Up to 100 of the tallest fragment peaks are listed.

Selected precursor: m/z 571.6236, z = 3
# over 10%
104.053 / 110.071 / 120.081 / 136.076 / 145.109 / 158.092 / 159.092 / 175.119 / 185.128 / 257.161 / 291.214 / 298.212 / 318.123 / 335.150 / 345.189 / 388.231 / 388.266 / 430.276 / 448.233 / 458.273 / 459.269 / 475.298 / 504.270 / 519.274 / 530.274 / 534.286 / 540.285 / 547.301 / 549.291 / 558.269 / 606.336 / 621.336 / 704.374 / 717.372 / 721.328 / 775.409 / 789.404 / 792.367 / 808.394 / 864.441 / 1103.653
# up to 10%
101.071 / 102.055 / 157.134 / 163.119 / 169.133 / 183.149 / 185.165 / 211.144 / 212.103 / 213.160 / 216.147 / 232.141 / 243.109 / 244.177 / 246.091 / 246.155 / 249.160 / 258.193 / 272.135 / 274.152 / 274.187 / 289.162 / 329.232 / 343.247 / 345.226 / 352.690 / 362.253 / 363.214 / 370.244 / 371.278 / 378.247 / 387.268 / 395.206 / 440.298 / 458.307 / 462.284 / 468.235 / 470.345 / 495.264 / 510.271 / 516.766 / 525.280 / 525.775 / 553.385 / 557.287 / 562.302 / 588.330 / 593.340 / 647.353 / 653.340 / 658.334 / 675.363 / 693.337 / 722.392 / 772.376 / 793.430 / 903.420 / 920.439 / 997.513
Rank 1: (itraq4)-EAIYTAMNQVLC(cam)R [0.99]
PTMs: an iTRAQ 4-plex tag on the N-terminus and carbamidomethylation on C12 | Chemical formula: C70[13C]3H121N20[15N]O22S2 | Error: -1.0 ppm | Intensity explained: 39% | Bond coverage: 11 of 12 | Source protein: Acyl-CoA dehydrogenase family member 10 (Acad10, Q8K370) | Protein's organism: Mus musculus | Neutral mass: 1711.849 Da | Residues whose order the peaks leave open: T5-A6
Assignments:
101.071	immonium Q
102.055	immonium E
104.053	immonium M
136.076	immonium Y
145.109	whole tag
158.092	y1-NH3
175.119	y1
246.155	a1
274.152	b1
318.123	y2-NH3
335.150	y2
345.189	b2
395.206	y6^2+
430.276	a3
448.233	y3
458.273	b3
530.274	y4-NH3
547.301	y4
593.340	a4
621.336	b4
658.334	y5-NH3
675.363	y5
704.374	b5-H2O
772.376	y6-NH3
775.409	b6-H2O
789.404	y6
903.420	y7-NH3
920.439	y7

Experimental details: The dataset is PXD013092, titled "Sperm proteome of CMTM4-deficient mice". Species sampled: Mus musculus. Recorded for this sample: material: sperm; itraq mix: Cmtm4 knockout and wild type. Cleaved with trypsin. Acquisition was done on Q Exactive.